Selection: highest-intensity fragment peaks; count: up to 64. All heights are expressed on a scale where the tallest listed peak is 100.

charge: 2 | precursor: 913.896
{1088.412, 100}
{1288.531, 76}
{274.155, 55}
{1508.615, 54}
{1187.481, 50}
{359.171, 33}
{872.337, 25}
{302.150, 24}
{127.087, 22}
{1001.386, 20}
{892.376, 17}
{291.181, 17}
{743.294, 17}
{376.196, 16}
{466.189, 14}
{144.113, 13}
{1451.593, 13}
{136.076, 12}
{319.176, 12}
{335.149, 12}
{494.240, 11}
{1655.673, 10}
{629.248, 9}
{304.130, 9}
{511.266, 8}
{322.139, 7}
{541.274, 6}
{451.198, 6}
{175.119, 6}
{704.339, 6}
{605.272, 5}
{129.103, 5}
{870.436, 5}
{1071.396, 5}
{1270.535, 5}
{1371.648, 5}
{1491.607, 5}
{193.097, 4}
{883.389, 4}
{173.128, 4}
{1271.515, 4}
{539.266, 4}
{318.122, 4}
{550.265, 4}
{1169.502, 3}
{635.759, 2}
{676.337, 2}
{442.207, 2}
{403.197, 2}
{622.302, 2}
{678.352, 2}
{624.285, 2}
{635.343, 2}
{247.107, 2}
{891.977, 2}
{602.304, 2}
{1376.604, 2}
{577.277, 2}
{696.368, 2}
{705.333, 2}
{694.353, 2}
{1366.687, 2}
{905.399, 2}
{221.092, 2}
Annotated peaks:
immonium Y: 136.076
a1: 144.113
y1: 175.119
GY-CO internal: 193.097
GY internal: 221.092
a2: 291.181
b2-NH3: 302.150
GYT-H2O internal: 304.130
y2-NH3: 318.122
b2: 319.176
GYT internal: 322.139
y2: 335.149
b3-NH3: 359.171
b3: 376.196
y3: 466.189
a4: 511.266
b4: 539.266
b5-H2O: 622.302
y4: 629.248
y10-H2O^2: 635.759
y5: 743.294
y6: 872.337
y7: 1001.386
y8: 1088.412
y9: 1187.481
y10: 1288.531
y11: 1451.593
y12: 1508.615
y13: 1655.673
Assignment: [Carbamyl]-KFGYTVSEENYMC[Carbamidomethyl]R (prob. 98%)
Modified residues: carbamylation on the N-terminus and carbamidomethylation on C13 | Chemical formula: C78H115N21O26S2 | Theoretical neutral mass: 1825.7764 Da | Explained intensity: 73% | Backbone bonds with an ion: 13 of 13 | Source protein: Glucosamine 6-phosphate N-acetyltransferase (GNPNAT1, Q96EK6) | Position in protein: 167-180 | Organism: Homo sapiens | Order not fixed by the main ion series: none

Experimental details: This one is from Homo sapiens. Digestion of the proteins employed trypsin. Fragmentation: HCD.